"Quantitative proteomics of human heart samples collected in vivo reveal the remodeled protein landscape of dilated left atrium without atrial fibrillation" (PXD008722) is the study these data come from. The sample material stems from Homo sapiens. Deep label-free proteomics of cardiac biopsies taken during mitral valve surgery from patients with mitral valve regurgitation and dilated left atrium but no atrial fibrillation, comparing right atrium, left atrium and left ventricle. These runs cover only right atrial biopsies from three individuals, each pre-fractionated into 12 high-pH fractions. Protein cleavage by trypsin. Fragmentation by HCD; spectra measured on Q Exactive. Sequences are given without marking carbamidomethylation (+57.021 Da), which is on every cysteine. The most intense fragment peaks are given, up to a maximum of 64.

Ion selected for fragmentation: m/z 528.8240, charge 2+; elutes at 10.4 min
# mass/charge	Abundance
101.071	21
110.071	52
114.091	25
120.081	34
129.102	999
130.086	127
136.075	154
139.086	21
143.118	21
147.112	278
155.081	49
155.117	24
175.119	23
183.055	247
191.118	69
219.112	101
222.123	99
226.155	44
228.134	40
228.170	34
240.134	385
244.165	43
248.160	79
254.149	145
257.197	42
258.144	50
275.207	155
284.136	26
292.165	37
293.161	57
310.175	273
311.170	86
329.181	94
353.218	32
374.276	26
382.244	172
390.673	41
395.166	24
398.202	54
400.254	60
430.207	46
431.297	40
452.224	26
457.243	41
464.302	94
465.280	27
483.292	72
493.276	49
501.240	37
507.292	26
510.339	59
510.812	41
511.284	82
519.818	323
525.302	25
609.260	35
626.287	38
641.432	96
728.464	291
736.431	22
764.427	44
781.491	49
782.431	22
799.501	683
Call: EKASLPGVKK (firm, 99%)
Molecular formula: C47H85N13O14 | Theoretical neutral mass: 1055.6339 Da | Error: -0.4 ppm | Bond coverage: 8 of 9 | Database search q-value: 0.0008 | Protein match: Elongation factor 1-beta (EEF1B2, P24534) | Protein positions: 65-74 | Taxon: Homo sapiens | Observed mass: 1055.633 Da
Marked peaks:
- 129.102: y1-H2O
- 799.501: y8
- 240.134: b2-H2O
- 519.818: p-H2O++
- 728.464: y7
- 147.112: y1
- 382.244: internal-PGVK
- 275.207: y2
- 254.149: internal-PGV
- 130.086: y1-NH3
- 641.432: y6
- 329.181: b3
- 464.302: y9++
- 311.170: b3-H2O
- 511.284: b5-H2O
- 400.254: y8++
- 398.202: b4-H2O
- 258.144: b2
- 155.081: internal-PG
- 781.491: y8-H2O
- 764.427: b8-H2O
- 257.197: y2-H2O
- 431.297: y4
- 228.170: internal-VK
- 374.276: y3
- 782.431: b8